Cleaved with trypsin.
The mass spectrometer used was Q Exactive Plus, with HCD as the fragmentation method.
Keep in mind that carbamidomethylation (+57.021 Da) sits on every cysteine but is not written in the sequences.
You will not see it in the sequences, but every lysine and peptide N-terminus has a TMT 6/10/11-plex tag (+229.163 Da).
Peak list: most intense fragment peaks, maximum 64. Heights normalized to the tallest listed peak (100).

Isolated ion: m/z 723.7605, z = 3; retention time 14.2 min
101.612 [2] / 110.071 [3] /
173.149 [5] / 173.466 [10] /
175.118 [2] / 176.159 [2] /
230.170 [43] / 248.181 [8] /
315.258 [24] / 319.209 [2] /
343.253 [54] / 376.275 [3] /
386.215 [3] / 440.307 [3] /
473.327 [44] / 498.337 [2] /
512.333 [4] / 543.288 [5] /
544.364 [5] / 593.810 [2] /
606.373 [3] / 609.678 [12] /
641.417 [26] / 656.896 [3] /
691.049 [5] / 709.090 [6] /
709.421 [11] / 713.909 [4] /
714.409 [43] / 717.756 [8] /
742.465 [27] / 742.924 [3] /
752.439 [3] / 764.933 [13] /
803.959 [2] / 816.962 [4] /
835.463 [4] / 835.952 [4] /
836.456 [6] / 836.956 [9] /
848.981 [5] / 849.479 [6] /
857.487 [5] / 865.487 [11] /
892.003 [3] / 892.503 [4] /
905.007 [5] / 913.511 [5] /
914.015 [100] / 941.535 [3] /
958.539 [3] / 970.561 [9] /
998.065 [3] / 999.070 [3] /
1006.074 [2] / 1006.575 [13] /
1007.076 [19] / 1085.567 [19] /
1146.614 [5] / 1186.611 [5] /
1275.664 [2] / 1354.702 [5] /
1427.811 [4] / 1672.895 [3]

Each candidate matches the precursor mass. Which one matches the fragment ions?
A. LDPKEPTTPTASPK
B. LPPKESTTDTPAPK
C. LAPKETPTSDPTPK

Answer B: LPPKESTTDTPAPK. Ion types: b and y; matched: 5 for A, 21 for B and 5 for C.

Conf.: 99%
Explained peaks: whole tag 230.170, a1 315.258, b1 343.253, y1 376.275, b2 440.307, y2 473.327, b5++ 512.333, y3 544.364, b7++ 606.373, y13+++ 609.678, y4 641.417, b8++ 656.896, b9++ 714.409, p-H2O+++ 717.756, y5 742.465, b10++ 764.933, y11++ 816.962, b12++ 848.981, b12++ iso1 849.479, y6 857.487, y12++ 865.487, y13-H2O++ 905.007, y13++ 914.015, y7 958.539, y9 1146.614, y10 1275.664, b9 1427.811